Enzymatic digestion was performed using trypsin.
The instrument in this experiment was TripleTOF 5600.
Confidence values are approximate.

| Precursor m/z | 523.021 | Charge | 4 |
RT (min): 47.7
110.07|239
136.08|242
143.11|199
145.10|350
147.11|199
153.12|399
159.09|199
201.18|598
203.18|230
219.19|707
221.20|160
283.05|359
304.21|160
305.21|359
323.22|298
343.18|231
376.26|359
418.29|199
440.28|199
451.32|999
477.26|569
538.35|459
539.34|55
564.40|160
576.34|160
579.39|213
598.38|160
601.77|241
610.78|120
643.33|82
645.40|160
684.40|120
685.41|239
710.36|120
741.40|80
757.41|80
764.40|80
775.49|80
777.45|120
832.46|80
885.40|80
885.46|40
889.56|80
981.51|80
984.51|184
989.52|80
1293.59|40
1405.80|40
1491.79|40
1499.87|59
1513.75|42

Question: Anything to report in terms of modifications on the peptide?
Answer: Modified: yes (an iTRAQ 8-plex tag on the N-terminus, methylthio (MMTS) blocking on C8 and an iTRAQ 8-plex tag on K14).

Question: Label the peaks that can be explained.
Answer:
451.32,y_1
538.35,y_2
376.26,b_1
601.77,b_9-H2O^2+
110.07,H immonium
685.41,y_3
343.18,b_4^2+
984.51,b_7
610.78,b_9^2+

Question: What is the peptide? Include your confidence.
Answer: [+304.2054]-AHDGAEVC[+45.9877]SAIFSK[+304.2054]
Assignment confidence: almost certain
Other contenders: none found